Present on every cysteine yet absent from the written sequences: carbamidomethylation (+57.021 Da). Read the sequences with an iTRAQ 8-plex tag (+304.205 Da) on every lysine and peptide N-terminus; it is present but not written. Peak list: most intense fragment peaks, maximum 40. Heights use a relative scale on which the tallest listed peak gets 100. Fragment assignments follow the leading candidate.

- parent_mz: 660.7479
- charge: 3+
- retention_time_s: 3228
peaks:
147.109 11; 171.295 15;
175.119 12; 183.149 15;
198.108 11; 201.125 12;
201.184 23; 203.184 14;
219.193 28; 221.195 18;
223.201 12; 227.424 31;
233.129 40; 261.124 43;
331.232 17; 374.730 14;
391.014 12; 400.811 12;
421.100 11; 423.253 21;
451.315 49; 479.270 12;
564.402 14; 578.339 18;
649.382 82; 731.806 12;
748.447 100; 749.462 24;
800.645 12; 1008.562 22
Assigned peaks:
mz,ion
451.315,y1 +K
564.402,y2 +L
331.232,y3^2+ +P
479.270,b2 +SS
578.339,b3 +V
649.382,b4 +A
748.447,b5 +V
1008.562,b7 +PY
233.129,PY-CO internal
261.124,PY internal
Candidate sequences: {"SSVAVPYVIVPLK": 0.99}
Calculated mass: 1979.2281 Da
Share of listed intensity explained: 55%
Precursor neutral mass: 1979.222 Da
Order taken from the database: S1-S2, P6-Y7, V8-V10

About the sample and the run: Organism: Capra hircus. Experimental condition: strain: Anhui white goat; material: ovary; itraq mix: prepubertal and pubertal ovaries. The digesting enzyme was trypsin. Which instrument? Q Exactive HF.